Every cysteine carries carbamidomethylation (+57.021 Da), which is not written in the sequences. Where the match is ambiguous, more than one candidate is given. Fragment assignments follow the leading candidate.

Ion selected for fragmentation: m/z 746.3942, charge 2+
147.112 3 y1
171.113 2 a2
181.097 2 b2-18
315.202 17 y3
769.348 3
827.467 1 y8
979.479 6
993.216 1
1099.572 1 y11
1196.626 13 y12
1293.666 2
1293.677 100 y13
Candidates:
1. PTPPGQSSSQPLPAK (highly likely)
Chemical formula: C65H106N18O22
Backbone bonds with an ion: 6 of 14
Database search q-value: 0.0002
Taxon: Caenorhabditis elegans
Residues the ladder does not order: P1-T2, G5-S7, S8-L12, P13-A14

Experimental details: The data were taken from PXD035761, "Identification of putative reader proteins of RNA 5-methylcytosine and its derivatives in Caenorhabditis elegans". Taxon: Caenorhabditis elegans. Sample details: material: whole worm lysate, RNA bait pulldown; time: gravid adult; medium: NGM plates with E. coli HB101. Enzymatic digestion was performed using trypsin. For these measurements the instrument was Q Exactive. Processing: isotope clusters collapsed and converted to charge 1; other peaks left as measured.